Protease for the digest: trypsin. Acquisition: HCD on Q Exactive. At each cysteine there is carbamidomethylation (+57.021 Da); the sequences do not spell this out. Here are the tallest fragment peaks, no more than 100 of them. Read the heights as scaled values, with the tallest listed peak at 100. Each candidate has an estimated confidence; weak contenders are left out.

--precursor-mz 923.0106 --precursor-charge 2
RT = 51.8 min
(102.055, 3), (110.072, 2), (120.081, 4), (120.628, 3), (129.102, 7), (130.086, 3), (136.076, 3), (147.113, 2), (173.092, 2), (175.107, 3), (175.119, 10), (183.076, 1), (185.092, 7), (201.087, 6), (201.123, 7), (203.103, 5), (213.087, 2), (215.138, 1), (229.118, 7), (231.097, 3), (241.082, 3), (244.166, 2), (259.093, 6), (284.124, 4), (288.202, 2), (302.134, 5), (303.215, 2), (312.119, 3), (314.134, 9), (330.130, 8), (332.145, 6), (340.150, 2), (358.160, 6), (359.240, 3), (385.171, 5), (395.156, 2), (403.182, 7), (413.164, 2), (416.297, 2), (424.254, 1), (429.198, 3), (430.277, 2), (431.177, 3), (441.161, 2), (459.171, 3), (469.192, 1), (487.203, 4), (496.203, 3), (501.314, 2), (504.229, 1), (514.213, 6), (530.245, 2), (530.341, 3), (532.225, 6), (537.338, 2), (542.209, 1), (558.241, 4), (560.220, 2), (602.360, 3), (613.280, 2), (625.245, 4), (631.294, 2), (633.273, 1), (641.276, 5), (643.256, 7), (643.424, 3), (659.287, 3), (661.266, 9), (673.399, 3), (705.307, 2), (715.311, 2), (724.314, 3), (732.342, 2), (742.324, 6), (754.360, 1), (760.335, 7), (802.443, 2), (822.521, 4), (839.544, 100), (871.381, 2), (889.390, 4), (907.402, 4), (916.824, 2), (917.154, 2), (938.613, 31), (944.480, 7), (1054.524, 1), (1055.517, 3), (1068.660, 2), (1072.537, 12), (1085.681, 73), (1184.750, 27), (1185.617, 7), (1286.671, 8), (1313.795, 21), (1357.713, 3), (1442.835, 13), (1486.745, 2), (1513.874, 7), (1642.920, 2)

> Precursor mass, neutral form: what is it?
1844.007 Da, i.e. (m/z − 1.00728) × 2.

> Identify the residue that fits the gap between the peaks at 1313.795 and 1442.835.
The match is glutamate (E): gap 129.040, residue mass 129.043.

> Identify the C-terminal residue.
Arginine, i.e. R.

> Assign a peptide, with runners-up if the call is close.
TTEAEEVFVPVLNIKR, probability 99%

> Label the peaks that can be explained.
imm(E): 102.06
imm(F): 120.08
int(EA-CO): 173.09
a2: 175.11
y1: 175.12
int(EA-H2O): 183.08
b2-H2O: 185.09
int(EA): 201.09
int(EV-CO): 201.12
b2: 203.10
int(TE-H2O): 213.09
int(EV): 229.12
int(TE): 231.10
int(EE-H2O): 241.08
int(EE): 259.09
int(TEA-H2O): 284.12
int(TEA): 302.13
y2: 303.22
int(EAE-H2O): 312.12
b3-H2O: 314.13
int(EAE): 330.13
b3: 332.15
int(EEV-H2O): 340.15
int(EEV): 358.16
b4-H2O: 385.17
b4: 403.18
y3: 416.30
int(PVLN): 424.25
int(AEEV): 429.20
int(TEAE): 431.18
int(EAEE): 459.17
a5: 504.23
b5-H2O: 514.21
y4: 530.34
b5: 532.23
int(PVLNI): 537.34
a6: 633.27
b6-H2O: 643.26
y5: 643.42
b6: 661.27
a7: 732.34
b7-H2O: 742.32
b7: 760.34
y7-NH3: 822.52
y7: 839.54
b8-H2O: 889.39
b8: 907.40
y8: 938.61
y9-NH3: 1068.66
y9: 1085.68
y10: 1184.75
y11: 1313.80
y12: 1442.84
y13: 1513.87
y14: 1642.92

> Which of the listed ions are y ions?
y1, y2, y3, y4, y5, y7, y8, y9, y10, y11, y12, y13 and y14.